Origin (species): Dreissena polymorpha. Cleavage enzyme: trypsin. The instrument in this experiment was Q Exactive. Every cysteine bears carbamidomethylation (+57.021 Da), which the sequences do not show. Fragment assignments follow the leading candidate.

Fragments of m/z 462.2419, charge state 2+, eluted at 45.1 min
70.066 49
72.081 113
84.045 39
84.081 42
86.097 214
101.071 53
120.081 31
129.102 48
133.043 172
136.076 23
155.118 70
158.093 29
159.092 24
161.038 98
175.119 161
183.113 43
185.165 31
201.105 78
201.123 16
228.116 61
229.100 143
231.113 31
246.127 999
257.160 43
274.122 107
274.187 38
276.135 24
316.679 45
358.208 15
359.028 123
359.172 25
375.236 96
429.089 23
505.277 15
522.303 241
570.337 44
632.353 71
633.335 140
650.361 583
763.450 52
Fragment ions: 175.119 -> y1 +R; 274.187 -> y2 +V; 375.236 -> y3 +T; 522.303 -> y4 +F; 650.361 -> y5 +Q; 763.450 -> y6 +I; 274.122 -> b2 +CI; 158.093 -> y1-NH3; 257.160 -> y2-NH3; 358.208 -> y3-NH3; 505.277 -> y4-NH3; 632.353 -> y5-H2O; 633.335 -> y5-NH3; 316.679 -> y5-H2O++; 133.043 -> a1; 246.127 -> a2; 183.113 -> internal-TV-H2O; 201.123 -> internal-TV; 276.135 -> internal-QF; 72.081 -> Imm-V; 84.045 -> Imm-Q-NH3; 86.097 -> Imm-L/I; 101.071 -> Imm-Q; 120.081 -> Imm-F
Leading candidate: CIQFTVR
Reliability: 99%
Bond coverage: 6 of 6 | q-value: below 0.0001 | Measured neutral mass: 922.469 Da | Order not fixed by the main ion series: none